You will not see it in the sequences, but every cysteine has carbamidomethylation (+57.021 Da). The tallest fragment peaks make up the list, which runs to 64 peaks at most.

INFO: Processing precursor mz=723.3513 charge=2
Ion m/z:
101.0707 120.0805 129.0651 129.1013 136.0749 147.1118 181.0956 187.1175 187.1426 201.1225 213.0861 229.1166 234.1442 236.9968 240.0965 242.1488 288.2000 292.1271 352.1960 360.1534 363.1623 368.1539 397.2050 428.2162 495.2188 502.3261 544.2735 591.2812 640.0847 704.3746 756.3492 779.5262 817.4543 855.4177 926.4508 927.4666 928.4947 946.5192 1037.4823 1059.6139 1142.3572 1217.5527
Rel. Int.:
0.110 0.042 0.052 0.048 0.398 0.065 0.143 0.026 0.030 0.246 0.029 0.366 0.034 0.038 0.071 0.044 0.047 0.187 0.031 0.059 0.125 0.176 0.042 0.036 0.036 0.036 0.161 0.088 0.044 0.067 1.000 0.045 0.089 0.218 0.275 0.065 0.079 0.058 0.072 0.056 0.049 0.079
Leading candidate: VEYQAVPDFYSK
Estimated probability: 99%
Elemental formula: C68H96N14O21
Mass error: +0.4 ppm
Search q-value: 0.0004
Observed mass: 1444.688 Da
Order not fixed by the main ion series: V1-E2, Y3-Q4, P7-D8
Explained peaks: y1 = 147.1118; y2 = 234.1442; y3 = 397.2050; y4 = 544.2735; y6 = 756.3492; y7 = 855.4177; y7^2+ = 428.2162; y8 = 926.4508; b2 = 229.1166; y1-H2O = 129.1013; y9-NH3 = 1037.4823; a2 = 201.1225; internal PD = 213.0861; internal YQ = 292.1271; internal PDF = 360.1534; internal YQA = 363.1623; Q immonium = 101.0707; F immonium = 120.0805; Y immonium = 136.0749

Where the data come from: Sample origin: Paramecium tetraurelia. Proteolysis was carried out with trypsin. The instrument used was timsTOF Pro 2.